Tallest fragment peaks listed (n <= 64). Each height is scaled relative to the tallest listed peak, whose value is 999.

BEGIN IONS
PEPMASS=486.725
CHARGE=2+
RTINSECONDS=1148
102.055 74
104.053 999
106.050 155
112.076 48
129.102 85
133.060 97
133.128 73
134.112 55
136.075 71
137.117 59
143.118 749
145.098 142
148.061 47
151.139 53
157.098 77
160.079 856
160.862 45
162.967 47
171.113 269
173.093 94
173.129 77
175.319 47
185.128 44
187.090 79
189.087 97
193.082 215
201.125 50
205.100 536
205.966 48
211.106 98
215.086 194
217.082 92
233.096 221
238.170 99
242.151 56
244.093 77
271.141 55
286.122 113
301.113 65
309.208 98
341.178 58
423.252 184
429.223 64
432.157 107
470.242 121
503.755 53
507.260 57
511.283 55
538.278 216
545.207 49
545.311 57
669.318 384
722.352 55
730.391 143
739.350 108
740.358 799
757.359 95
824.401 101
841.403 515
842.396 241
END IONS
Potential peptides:
#1 MTAMDNASK(+4.03) - 0.99
Mods: a SILAC label on K9; Theoretical neutral mass: 971.4354 Da; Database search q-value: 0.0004; Protein match: ATP synthase F(1) complex subunit gamma, mitochondrial (ATP5F1C, P36542); Protein's organism: Homo sapiens; Order taken from the database: none
Peak labels:
104.05  immonium M
740.36  y7
205.10  a2
841.40  y8
669.32  y6
233.10  b2
538.28  y5
215.09  b2-H2O
423.25  y4
145.10  int. TA-CO
286.12  b3-H2O
432.16  int. AMDN
238.17  y2
309.21  y3
173.09  int. TA
133.13  y1-H2O
301.11  int. DNA
134.11  y1-NH3
722.35  y7-H2O
151.14  y1

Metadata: The sample analysed here came from Homo sapiens. The sample: strain: HAP1; material: cells; dose: 5 µM; time: 4 hours; extract: diGly (ubiquitin remnant) peptide enrichment. The peptides result from digestion with trypsin. MS/MS on Q Exactive Plus, fragmentation by HCD.